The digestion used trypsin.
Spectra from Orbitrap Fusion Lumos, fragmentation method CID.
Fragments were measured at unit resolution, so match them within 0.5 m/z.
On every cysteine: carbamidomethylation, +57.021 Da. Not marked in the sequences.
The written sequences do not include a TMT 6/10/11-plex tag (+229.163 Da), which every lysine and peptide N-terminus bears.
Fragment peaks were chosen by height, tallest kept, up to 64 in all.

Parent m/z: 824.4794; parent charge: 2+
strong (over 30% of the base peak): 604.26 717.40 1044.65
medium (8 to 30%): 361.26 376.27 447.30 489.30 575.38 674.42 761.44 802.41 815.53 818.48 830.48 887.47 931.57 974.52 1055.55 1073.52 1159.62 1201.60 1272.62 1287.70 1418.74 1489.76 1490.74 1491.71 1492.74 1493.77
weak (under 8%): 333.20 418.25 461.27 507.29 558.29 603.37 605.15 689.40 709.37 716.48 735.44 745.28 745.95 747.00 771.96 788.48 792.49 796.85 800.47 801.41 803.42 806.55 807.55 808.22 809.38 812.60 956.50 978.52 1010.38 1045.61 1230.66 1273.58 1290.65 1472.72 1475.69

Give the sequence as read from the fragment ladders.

Precursor neutral mass is 1646.944 Da (m/z 824.4794, charge state 2+).

y series, read from the C-terminus, starting from water plus a proton (19.018):
y1 376.27: +357.25 = K(+229.16)
y2 447.30: +71.03 = A
y3 575.38: +128.08 = Q
y4 674.42: +99.04 = V
y5 761.44: +87.02 = S
y6 818.48: +57.04 = G
y7 931.57: +113.09 = L/I
y8 1044.65: +113.08 = L/I
y9 1159.62: +114.97 = D
y10 1230.66: +71.04 = A
y11 1287.70: +57.04 = G
Beyond the last y ion, up to the whole peptide (MH+): 360.25 = M with the terminal +229.16

b series, reading in from the N-terminus, initial value a proton (1.007):
b1 361.26: +360.25 = M with the terminal +229.16
b2 418.25: +56.99 = G
b3 489.30: +71.05 = A
b4 604.26: +114.96 = D
b5 717.40: +113.14 = L/I
b6 830.48: +113.08 = L/I
b7 887.47: +56.99 = G
b8 974.52: +87.05 = S
b9 1073.52: +99.00 = V
b10 1201.60: +128.08 = Q
b11 1272.62: +71.02 = A
From the last b ion to the whole peptide (MH+ - H2O): 357.32 = K(+229.16)

MGADLLGSVQAK, calculated mass 1646.943 Da, is the peptide that was matched. Telling L from I takes more than these masses.

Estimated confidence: 99%
Marked peaks: [(376.27, "y1"), (447.30, "y2"), (575.38, "y3"), (674.42, "y4"), (761.44, "y5"), (818.48, "y6"), (931.57, "y7"), (1044.65, "y8"), (1159.62, "y9"), (1230.66, "y10"), (1287.70, "y11"), (361.26, "b1"), (418.25, "b2"), (489.30, "b3"), (604.26, "b4"), (717.40, "b5"), (830.48, "b6"), (887.47, "b7"), (974.52, "b8"), (1073.52, "b9"), (1201.60, "b10"), (1272.62, "b11"), (558.29, "y3-NH3"), (800.47, "y6-H2O"), (956.50, "b8-H2O"), (1055.55, "b9-H2O"), (333.20, "a1"), (461.27, "a3"), (689.40, "a5"), (802.41, "a6"), (815.53, "precursor-H2O 2+"), (605.15, "b4 iso1"), (1273.58, "b11 iso1")]